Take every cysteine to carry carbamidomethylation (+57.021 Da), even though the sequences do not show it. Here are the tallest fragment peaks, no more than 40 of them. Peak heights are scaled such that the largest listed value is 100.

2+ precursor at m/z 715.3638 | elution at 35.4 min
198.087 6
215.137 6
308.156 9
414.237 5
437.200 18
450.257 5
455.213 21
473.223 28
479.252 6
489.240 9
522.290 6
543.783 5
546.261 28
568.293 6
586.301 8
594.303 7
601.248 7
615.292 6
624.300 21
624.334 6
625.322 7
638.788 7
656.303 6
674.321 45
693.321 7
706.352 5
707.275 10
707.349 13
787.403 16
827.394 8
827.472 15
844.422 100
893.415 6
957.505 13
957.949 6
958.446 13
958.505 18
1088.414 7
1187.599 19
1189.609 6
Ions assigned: 489.240 y4, 546.261 y5, 674.321 y6, 787.403 y7, 844.422 y8, 957.505 y9, 479.252 y9^2, 543.783 y10^2, 1187.599 y11, 594.303 y11^2, 473.223 b4, 586.301 b5, 656.303 y6-H2O, 827.394 y8-NH3, 455.213 b4-H2O, 568.293 b5-H2O, 625.322 b6-H2O, 215.137 a2, 706.352 parent-H2O^2
Potential peptides:
1. EITEIGLQGAQDR, very strong
PTMs: none; Calculated monoisotopic mass: 1428.7209 Da; Bonds covered: 8 of 12; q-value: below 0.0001; Organism: Homo sapiens; Measured neutral mass: 1428.713 Da; Residues whose order the peaks leave open: E1-I2, A10-R13

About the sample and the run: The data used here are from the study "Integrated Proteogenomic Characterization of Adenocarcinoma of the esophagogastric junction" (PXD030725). The sample was sourced from Homo sapiens. Conditions of this sample: material: esophagogastric junction tissue. The peptides come from proteins digested with trypsin. Which instrument? autoflex.